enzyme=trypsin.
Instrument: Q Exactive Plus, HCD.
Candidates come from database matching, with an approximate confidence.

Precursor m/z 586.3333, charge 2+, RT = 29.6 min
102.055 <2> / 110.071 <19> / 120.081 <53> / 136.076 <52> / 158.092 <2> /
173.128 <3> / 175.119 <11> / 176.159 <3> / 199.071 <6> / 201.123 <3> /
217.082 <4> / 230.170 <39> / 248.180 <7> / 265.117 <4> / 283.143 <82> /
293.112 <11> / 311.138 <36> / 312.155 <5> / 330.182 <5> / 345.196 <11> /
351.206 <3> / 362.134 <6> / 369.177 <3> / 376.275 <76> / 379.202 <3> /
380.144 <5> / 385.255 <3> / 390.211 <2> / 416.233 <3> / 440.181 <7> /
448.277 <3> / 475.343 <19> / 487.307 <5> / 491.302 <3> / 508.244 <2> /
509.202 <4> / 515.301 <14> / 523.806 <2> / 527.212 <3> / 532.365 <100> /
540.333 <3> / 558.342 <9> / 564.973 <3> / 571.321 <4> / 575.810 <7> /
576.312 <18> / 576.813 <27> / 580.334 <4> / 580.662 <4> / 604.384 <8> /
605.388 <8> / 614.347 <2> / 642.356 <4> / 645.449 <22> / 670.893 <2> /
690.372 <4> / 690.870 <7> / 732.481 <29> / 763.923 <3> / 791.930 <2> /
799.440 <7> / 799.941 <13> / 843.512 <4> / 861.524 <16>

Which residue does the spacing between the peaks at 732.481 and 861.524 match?
The separation is 129.043, consistent with glutamate (E) at residue mass 129.043.

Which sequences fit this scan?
{"FYESLGVK(+229.16)": "very high"}

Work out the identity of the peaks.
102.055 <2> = imm E / 110.071 <19> = ? / 120.081 <53> = imm F / 136.076 <52> = imm Y / 158.092 <2> = ? /
173.128 <3> = SL-CO internal / 175.119 <11> = ? / 176.159 <3> = ? / 199.071 <6> = ES-H2O internal / 201.123 <3> = SL internal /
217.082 <4> = ES internal / 230.170 <39> = whole tag / 248.180 <7> = ? / 265.117 <4> = YE-CO internal / 283.143 <82> = a2 /
293.112 <11> = YE internal / 311.138 <36> = b2 / 312.155 <5> = ? / 330.182 <5> = ? / 345.196 <11> = ? /
351.206 <3> = ? / 362.134 <6> = YES-H2O internal / 369.177 <3> = ? / 376.275 <76> = y1 / 379.202 <3> = ? /
380.144 <5> = YES internal / 385.255 <3> = ? / 390.211 <2> = ? / 416.233 <3> = ? / 440.181 <7> = b3 /
448.277 <3> = ? / 475.343 <19> = y2 / 487.307 <5> = ? / 491.302 <3> = ? / 508.244 <2> = ? /
509.202 <4> = b4-H2O / 515.301 <14> = ? / 523.806 <2> = ? / 527.212 <3> = b4 / 532.365 <100> = y3 /
540.333 <3> = ? / 558.342 <9> = ? / 564.973 <3> = ? / 571.321 <4> = ? / 575.810 <7> = ? /
576.312 <18> = ? / 576.813 <27> = ? / 580.334 <4> = ? / 580.662 <4> = ? / 604.384 <8> = ? /
605.388 <8> = ? / 614.347 <2> = ? / 642.356 <4> = ? / 645.449 <22> = y4 / 670.893 <2> = ? /
690.372 <4> = ? / 690.870 <7> = ? / 732.481 <29> = y5 / 763.923 <3> = ? / 791.930 <2> = ? /
799.440 <7> = ? / 799.941 <13> = ? / 843.512 <4> = y6-H2O / 861.524 <16> = y6

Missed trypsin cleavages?
Zero missed sites.

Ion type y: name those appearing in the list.
y1, y2, y3, y4, y5 and y6.